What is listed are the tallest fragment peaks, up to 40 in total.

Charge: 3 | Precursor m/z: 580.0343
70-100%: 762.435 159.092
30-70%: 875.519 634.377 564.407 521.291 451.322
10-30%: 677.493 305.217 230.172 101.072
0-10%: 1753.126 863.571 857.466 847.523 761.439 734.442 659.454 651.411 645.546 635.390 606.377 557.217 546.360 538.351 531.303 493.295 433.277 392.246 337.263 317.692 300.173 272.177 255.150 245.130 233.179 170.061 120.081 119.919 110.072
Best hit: [TMTpro]-SEIQLWLLK[TMTpro]
Certainty: 0.99
Chemical formula: C70[13C]14H138N14[15N]4O20; Calculated monoisotopic mass: 1737.0686 Da; Backbone bonds with an ion: 8 of 8; Measured neutral mass: 1737.081 Da; Stretches of unproven order: none
Peaks accounted for: y1 451.322, y2 564.407, y3 677.493, y4 863.571, b1 392.246, b2 521.291, b3 634.377, b4 762.435, b5 875.519, a2 493.295, a3 606.377, a4 734.442, a5 847.523, int(LW-CO) 272.177, int(LW) 300.173, imm(Q) 101.072, imm(W) 159.092, cleaved tag 305.217

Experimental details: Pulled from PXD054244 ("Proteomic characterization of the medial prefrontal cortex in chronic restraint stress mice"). The sample under study is from Mus musculus. The enzyme used for digestion was trypsin. Instrument: Orbitrap Fusion Lumos.